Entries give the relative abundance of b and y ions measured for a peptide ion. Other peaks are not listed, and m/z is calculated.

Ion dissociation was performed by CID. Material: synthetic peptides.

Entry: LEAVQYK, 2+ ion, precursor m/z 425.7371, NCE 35
<243.134, 39> "b2"
<310.176, 3> "y2"
<314.171, 6> "b3"
<413.239, 2> "b4"
<438.235, 4> "y3"
<537.303, 9> "y4"
<608.340, 100> "y5"
<737.383, 9> "y6"

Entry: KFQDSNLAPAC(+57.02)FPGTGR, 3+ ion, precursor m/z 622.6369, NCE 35
<244.135, 3> "y5++"
<317.669, 1> "y6++"
<360.669, 1> "b6++"
<390.210, 1> "y4"
<397.684, 2> "y7++"
<417.211, 8> "b7++"
<452.730, 20> "b8++"
<481.729, 100> "y9++"
<487.262, 12> "y5"
<501.256, 4> "b9++"
<517.248, 6> "y10++"
<519.256, 2> "b4"
<536.775, 5> "b10++"
<573.790, 2> "y11++"
<606.288, 6> "b5"
<616.790, 13> "b11++"
<634.331, 6> "y6"
<690.324, 15> "b12++"
<720.331, 2> "b6"
<731.841, 4> "y14++"
<738.851, 3> "b13++"
<767.361, 3> "b14++"
<794.361, 8> "y7"
<795.870, 3> "y15++"
<817.885, 2> "b15++"
<833.415, 9> "b7"
<846.396, 2> "b16++"
<865.398, 2> "y8"
<869.404, 10> "y16++"
<904.452, 45> "b8"
<962.451, 28> "y9"
<1379.641, 2> "b12"

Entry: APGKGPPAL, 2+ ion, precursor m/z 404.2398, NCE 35
<132.102, 3> "y1"
<169.097, 5> "b2"
<203.139, 1> "y2"
<300.192, 2> "y3"
<303.174, 9> "b7++"
<338.692, 23> "b8++"
<354.214, 5> "b4"
<368.721, 100> "y8++"
<397.245, 2> "y4"
<454.266, 5> "y5"
<508.288, 3> "b6"
<605.341, 3> "b7"
<639.382, 24> "y7"
<676.378, 13> "b8"
<736.435, 2> "y8"

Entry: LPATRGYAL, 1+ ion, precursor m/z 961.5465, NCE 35
<366.202, 2> "y3"
<383.229, 2> "b4"
<539.330, 27> "b5"
<579.325, 7> "y5"
<596.352, 4> "b6"
<680.373, 11> "y6"
<751.410, 14> "y7"
<759.415, 7> "b7"
<830.452, 30> "b8"
<848.462, 100> "y8"

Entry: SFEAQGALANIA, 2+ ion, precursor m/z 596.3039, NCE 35
<203.139, 7> "y2"
<235.108, 7> "b2"
<317.182, 11> "y3"
<364.150, 7> "b3"
<388.219, 33> "y4"
<435.187, 15> "b4"
<501.303, 100> "y5"
<563.246, 44> "b5"
<572.340, 22> "y6"
<620.267, 7> "b6"
<629.362, 44> "y7"
<691.305, 93> "b7"
<757.420, 19> "y8"
<804.389, 59> "b8"
<828.457, 11> "y9"
<875.426, 33> "b9"
<989.469, 56> "b10"

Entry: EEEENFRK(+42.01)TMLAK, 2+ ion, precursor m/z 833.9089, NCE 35
<259.092, 2> "b2"
<331.234, 12> "y3"
<388.135, 3> "b3"
<462.274, 13> "y4"
<517.178, 2> "b4"
<518.802, 2> "y8++"
<552.751, 3> "b8++"
<563.322, 13> "y5"
<575.824, 32> "y9++"
<603.275, 17> "b9++"
<631.221, 10> "b5"
<640.345, 41> "y10++"
<668.796, 14> "b10++"
<704.866, 100> "y11++"
<725.338, 11> "b11++"
<733.428, 14> "y6"
<760.856, 24> "b12++"
<769.388, 41> "y12++"
<778.289, 4> "b6"
<889.529, 11> "y7"
<934.390, 10> "b7"
<1036.597, 10> "y8"
<1104.496, 11> "b8"
<1150.640, 10> "y9"
<1205.543, 16> "b9"
<1279.683, 3> "y10"
<1336.584, 31> "b10"
<1408.725, 2> "y11"
<1449.668, 50> "b11"
<1520.705, 44> "b12"
<1537.768, 1> "y12"

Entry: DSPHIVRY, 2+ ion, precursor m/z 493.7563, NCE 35
<182.081, 5> "y1"
<203.066, 1> "b2"
<338.182, 6> "y2"
<344.200, 36> "y5++"
<392.727, 100> "y6++"
<403.219, 17> "b7++"
<436.243, 13> "y7++"
<437.178, 27> "b4"
<550.262, 29> "b5"
<649.330, 3> "b6"
<687.394, 12> "y5"
<784.446, 6> "y6"
<805.432, 2> "b7"

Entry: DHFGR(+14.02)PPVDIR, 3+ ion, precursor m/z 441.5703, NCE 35
<175.119, 2> "y1"
<229.095, 1> "b4++"
<253.093, 26> "b2"
<288.203, 88> "y2"
<314.154, 1> "b5++"
<348.706, 1> "y6++"
<362.680, 1> "b6++"
<400.162, 9> "b3"
<403.230, 25> "y3"
<433.764, 1> "y7++"
<460.741, 8> "b8++"
<462.275, 18> "y8++"
<518.254, 100> "b9++"
<535.809, 66> "y9++"
<574.796, 1> "b10++"
<696.404, 1> "y6"

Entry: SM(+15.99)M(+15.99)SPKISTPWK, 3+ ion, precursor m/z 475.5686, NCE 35
<147.113, 1> "y1"
<235.075, 8> "b2"
<333.192, 1> "y2"
<347.649, 2> "b6++"
<366.208, 3> "y6++"
<382.110, 2> "b3"
<404.191, 3> "b7++"
<430.245, 15> "y3"
<447.707, 3> "b8++"
<469.142, 11> "b4"
<522.298, 12> "y9++"
<531.293, 6> "y4"
<546.757, 2> "b10++"
<566.195, 3> "b5"
<595.816, 100> "y10++"
<618.325, 19> "y5"
<639.797, 2> "b11++"
<669.333, 19> "y11++"
<694.290, 6> "b6"
<731.409, 8> "y6"
<807.374, 1> "b7"
<995.454, 2> "b9"